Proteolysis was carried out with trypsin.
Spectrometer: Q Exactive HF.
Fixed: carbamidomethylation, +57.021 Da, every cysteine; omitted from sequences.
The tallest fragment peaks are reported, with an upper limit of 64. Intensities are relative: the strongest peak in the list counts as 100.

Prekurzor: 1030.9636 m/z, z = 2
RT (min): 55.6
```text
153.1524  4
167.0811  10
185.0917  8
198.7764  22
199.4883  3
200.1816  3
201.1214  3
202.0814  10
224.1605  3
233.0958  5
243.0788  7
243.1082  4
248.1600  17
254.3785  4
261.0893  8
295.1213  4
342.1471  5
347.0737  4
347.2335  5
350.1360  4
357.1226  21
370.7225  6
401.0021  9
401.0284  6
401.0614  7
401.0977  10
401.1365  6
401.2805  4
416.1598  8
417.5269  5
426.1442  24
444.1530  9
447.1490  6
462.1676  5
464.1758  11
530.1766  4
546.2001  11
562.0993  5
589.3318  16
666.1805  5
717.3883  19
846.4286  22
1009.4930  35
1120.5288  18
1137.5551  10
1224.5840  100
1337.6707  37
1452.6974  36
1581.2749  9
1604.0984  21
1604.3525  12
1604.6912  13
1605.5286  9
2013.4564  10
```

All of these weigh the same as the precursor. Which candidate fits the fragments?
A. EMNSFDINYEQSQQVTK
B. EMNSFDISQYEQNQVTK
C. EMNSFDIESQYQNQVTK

B, sequence EMNSFDISQYEQNQVTK. For the b and y ions, the match counts are 7 for A, 12 for B and 9 for C.

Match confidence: 99%
Explained peaks: 248.1600 y2, 347.2335 y3, 589.3318 y5, 717.3883 y6, 846.4286 y7, 1009.4930 y8, 1137.5551 y9, 1224.5840 y10, 1337.6707 y11, 1452.6974 y12, 261.0893 b2, 462.1676 b4, 1120.5288 y9-NH3, 243.0788 b2-H2O, 357.1226 b3-H2O, 444.1530 b4-H2O, 233.0958 a2, 201.1214 internal IS, 202.0814 internal NS, 243.1082 internal QN, 350.1360 internal SFD, 464.1758 internal NSFD